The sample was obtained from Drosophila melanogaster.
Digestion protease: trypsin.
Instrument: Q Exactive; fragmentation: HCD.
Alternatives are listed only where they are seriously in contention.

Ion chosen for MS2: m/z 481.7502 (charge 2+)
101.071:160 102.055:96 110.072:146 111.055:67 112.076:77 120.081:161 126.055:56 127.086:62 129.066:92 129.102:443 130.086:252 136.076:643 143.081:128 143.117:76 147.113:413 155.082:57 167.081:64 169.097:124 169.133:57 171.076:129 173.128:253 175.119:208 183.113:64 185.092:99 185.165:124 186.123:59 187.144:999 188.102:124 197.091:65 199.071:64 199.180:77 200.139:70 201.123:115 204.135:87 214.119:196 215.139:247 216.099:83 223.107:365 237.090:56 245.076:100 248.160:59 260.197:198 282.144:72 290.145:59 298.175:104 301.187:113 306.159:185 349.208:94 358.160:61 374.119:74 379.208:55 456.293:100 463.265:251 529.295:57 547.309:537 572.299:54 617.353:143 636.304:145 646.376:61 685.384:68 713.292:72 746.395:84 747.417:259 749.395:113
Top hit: TNEGFIGPK
Probability: 0.45
Could also be: NTEDEILK with an M+1 precursor (0.10)
The fragments do not clearly separate these candidates.
Peaks accounted for (top candidate):
129.102  y_1-H2O
147.113  y_1
747.417  y_7
130.086  y_1-NH3
120.081  imm. F
188.102  a_2
301.187  y_3
102.055  imm. E
216.099  b_2
199.071  b_2-NH3